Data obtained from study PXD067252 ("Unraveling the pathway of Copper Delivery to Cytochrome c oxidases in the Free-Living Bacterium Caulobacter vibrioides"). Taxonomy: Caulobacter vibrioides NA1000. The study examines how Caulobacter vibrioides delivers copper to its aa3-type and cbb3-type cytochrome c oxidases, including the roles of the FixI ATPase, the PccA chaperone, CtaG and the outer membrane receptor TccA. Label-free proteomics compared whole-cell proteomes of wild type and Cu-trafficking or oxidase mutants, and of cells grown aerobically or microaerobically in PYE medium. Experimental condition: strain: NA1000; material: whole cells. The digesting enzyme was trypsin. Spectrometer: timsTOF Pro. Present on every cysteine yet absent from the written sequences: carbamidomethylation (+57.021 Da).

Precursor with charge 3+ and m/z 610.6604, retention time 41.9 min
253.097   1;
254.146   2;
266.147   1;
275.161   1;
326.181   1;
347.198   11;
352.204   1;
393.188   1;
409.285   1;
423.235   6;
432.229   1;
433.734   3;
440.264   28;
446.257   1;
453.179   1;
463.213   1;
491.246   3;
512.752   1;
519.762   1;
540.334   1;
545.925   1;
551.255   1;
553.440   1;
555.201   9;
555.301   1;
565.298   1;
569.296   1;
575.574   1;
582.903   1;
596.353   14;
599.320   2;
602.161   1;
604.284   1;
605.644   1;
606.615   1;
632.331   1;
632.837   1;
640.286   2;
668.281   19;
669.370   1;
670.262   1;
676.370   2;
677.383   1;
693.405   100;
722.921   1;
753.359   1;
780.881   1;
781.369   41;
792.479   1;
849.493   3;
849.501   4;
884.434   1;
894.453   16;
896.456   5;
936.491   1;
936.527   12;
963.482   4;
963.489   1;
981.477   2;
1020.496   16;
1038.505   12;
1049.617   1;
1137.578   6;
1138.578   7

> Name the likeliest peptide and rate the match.
HN[+0.9840]GGMGLLLSGVPGVPPAR (fairly confident)

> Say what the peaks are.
[(253.097, "b2"), (326.181, "y3-NH3"), (423.235, "y4-NH3"), (440.264, "y4"), (491.246, "b10(2+)"), (519.762, "b11(2+)"), (555.201, "b6"), (569.296, "b12(2+)"), (596.353, "y6"), (640.286, "a7"), (668.281, "b7"), (676.370, "y7-NH3"), (693.405, "y7"), (781.369, "b8"), (792.479, "y8"), (849.493, "y9"), (894.453, "b9"), (936.527, "y10"), (963.482, "b10-H2O"), (981.477, "b10"), (1020.496, "b11-H2O"), (1038.505, "b11"), (1049.617, "y11"), (1137.578, "b12"), (1138.578, "b12+i")]

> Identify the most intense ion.
m/z 693.405 is y7: the last 7 residues (PGVPPAR), charge 1+.

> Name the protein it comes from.
Alanine dehydrogenase (CCNA_03689, A0A0H3CC84), residues 152 to 170.